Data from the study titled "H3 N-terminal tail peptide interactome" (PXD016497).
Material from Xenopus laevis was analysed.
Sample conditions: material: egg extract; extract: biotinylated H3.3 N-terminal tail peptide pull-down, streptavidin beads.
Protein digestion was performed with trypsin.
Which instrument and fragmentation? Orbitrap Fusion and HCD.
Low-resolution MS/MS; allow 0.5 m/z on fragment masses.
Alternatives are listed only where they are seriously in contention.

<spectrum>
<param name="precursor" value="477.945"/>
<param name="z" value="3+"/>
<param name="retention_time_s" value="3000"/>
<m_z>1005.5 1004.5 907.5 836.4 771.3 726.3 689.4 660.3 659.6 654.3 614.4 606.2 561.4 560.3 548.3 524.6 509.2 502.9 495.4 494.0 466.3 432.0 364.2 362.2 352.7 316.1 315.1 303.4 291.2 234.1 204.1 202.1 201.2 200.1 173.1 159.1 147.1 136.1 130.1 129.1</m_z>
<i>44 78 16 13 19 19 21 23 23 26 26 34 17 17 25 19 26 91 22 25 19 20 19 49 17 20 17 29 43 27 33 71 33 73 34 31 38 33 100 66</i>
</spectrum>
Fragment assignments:
m/z 129.1: y1-H2O
m/z 147.1: y1
m/z 173.1: a2
m/z 234.1: y2
m/z 303.4: y8^3
m/z 315.1: b3
m/z 494.0: b9^2 or y9-H2O^2
m/z 502.9: y9^2
m/z 561.4: y5
m/z 660.3: y12^2
m/z 689.4: y6
m/z 836.4: y7
m/z 907.5: y8
m/z 1004.5: y9
m/z 1005.5: y9 13C
Proposed peptide: LSNLPAFKDVISK, confident
Modifications: none
Intensity explained: 40%
Backbone bonds with an ion: 9 of 12
Taxon: Xenopus laevis
Neutral mass: 1430.813 Da